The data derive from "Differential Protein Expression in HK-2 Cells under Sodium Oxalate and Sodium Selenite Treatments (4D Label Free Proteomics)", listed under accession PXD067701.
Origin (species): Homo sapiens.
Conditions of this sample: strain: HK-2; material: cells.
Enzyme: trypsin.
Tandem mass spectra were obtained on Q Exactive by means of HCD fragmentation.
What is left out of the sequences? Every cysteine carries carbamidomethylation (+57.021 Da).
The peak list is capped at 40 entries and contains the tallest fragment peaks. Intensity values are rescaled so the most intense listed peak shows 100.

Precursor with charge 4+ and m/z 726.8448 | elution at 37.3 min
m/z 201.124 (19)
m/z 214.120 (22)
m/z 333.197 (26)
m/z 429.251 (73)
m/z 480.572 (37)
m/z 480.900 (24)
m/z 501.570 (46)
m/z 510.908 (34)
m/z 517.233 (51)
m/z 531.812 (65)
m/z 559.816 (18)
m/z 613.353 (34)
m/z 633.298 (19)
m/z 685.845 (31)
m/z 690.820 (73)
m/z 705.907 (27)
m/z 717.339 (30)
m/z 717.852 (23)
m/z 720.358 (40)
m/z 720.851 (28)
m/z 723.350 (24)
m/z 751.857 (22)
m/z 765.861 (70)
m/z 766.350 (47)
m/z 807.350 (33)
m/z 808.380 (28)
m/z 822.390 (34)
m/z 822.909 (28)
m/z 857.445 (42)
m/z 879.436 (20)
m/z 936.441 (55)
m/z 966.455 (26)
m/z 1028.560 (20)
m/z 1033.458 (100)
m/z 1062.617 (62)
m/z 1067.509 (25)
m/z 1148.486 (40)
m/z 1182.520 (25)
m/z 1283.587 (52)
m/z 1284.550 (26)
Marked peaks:
| m/z | ion |
|---|---|
| 333.197 | y2 |
| 510.908 | b13^3+ |
| 517.233 | y8^2+ |
| 685.845 | b12^2+ |
| 723.350 | b6 |
| 765.861 | b13^2+ |
| 807.350 | y6 |
| 822.390 | b14^2+ |
| 936.441 | b16^2+ |
| 1033.458 | y8 |
| 1148.486 | y9 |
Hits:
1. RNDLSHPIHADNCLLDPEANECWK	0.90
Matched intensity: 33% | Backbone bonds with an ion: 8 of 23 | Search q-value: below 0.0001 | From protein: Prolyl 3-hydroxylase 2 (P3H2, Q8IVL5) | Protein positions: 572-595 | Protein's organism: Homo sapiens | Residues whose order the peaks leave open: R1-H6, P7-N12, P17-E18, A19-C22, W23-K24